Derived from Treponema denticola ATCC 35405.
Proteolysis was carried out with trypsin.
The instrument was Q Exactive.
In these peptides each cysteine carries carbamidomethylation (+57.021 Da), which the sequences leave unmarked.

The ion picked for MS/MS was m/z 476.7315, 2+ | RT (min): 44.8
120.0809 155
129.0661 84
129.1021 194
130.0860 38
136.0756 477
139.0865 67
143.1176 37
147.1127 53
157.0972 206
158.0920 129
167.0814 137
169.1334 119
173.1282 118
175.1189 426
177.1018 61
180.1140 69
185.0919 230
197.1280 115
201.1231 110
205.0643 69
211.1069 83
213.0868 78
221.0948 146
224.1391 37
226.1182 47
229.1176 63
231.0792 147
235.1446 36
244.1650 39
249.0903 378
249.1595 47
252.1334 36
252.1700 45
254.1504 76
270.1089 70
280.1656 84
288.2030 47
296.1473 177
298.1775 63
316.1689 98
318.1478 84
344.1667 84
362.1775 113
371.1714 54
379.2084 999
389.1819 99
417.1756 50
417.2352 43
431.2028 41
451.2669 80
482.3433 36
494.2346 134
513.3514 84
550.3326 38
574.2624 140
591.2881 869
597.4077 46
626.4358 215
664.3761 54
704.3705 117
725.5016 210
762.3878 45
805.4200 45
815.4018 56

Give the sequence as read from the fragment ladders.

For the precursor at m/z 476.7315 in charge state 2+, the neutral mass is 951.448 Da.

From a start of water plus a proton (19.018), the y ions read from the C-terminal end:
y1 175.1189: +156.1011 = R
y3 379.2084: +204.0895 = maybe F + G; order not shown
y4 494.2346: +115.0262 = D
y5 591.2881: +97.0535 = P
y6 704.3705: +113.0824 = L/I
y7 805.4200: +101.0495 = T
Last y ion to whole peptide (MH+): 147.04 = M(+15.99)

From a start of one proton (1.007), the b ions read from the N-terminal end:
b2 249.0903: +248.0830 = maybe M(+15.99) + T; order not shown
b3 362.1775: +113.0872 = L/I

Reading, N- to C-terminus: M(ox)TLPD(204.0895 Da)R (unresolved stretches are given as masses). Mass does not tell L from I, so L stands for either.

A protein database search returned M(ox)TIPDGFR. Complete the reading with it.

Gap 204.0895 -> GF (204.090)
Peptide mass: 951.448 Da (calculated).

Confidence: very strong
Identified fragments: y1 (175.1189); y3 (379.2084); y4 (494.2346); y5 (591.2881); y5^2 (296.1473); y6 (704.3705); y7 (805.4200); b2 (249.0903); b3 (362.1775); y1-NH3 (158.0920); b2-CH4SO (185.0919); b2-H2O (231.0792); b3-CH4SO (298.1775); b3-H2O (344.1667); a2 (221.0948); internal PD (213.0868); internal PDG (270.1089); internal PDGF (417.1756); immonium F (120.0809)
Probable second peptide in the scan: KRYNEAVQSYNVYIR (4+), giving y2 (288.2030); y3 (451.2669); y4 (550.3326); y5 (664.3761); b6 (762.3878)